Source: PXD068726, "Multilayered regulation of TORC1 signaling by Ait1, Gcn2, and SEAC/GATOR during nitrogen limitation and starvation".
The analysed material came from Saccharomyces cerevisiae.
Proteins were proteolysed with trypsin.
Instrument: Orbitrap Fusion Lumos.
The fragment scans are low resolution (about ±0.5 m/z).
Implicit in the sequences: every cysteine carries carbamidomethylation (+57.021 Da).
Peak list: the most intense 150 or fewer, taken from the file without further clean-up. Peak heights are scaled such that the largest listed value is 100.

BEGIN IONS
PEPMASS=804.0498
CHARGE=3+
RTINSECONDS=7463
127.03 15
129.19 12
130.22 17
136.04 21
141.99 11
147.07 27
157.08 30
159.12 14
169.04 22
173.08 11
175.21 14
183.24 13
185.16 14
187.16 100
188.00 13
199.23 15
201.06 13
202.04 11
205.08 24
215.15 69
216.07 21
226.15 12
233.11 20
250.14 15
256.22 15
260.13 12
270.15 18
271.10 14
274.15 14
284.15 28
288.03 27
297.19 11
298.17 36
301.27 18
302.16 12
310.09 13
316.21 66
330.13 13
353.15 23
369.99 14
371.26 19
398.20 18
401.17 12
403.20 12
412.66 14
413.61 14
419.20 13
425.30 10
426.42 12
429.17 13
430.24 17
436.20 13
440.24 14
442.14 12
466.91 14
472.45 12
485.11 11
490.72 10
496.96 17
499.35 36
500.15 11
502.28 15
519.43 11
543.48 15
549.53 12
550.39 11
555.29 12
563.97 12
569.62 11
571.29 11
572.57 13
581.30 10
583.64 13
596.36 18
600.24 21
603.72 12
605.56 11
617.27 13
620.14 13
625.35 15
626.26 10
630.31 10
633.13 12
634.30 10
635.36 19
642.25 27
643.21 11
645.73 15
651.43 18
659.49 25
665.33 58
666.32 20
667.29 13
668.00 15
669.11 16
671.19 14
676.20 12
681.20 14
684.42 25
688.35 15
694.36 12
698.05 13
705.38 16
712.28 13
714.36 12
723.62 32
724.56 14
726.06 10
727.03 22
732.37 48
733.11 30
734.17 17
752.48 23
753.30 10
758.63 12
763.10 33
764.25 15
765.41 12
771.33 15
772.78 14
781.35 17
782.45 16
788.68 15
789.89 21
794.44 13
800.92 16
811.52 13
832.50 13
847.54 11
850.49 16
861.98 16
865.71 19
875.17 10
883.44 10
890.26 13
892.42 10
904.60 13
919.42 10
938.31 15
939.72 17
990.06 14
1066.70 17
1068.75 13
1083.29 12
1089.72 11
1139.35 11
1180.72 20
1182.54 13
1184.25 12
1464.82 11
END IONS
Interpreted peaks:
187.16	a2
215.15	b2
316.21	b3
665.33	y6-H3PO4
298.17	b3-H2O
499.35	y4
733.11	y12^2
147.07	y1
752.48	y7-H3PO4
666.32	y5
781.35	y13^2 or b14^2
850.49	y7
159.12	immonium W
429.17	b4-H2O
753.30	y7-H3PO4 M+1
Matches:
1. DVTMSSLDPWNSNISPS[Phospho]PVRK	98%
PTMs: phosphorylation on S17
Molecular formula: C100H161N28O37PS
Calculated monoisotopic mass: 2409.1036 Da
Precursor error: +9.9 ppm
Bonds covered: 7 of 20
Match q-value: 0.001
Measured neutral mass: 2409.128 Da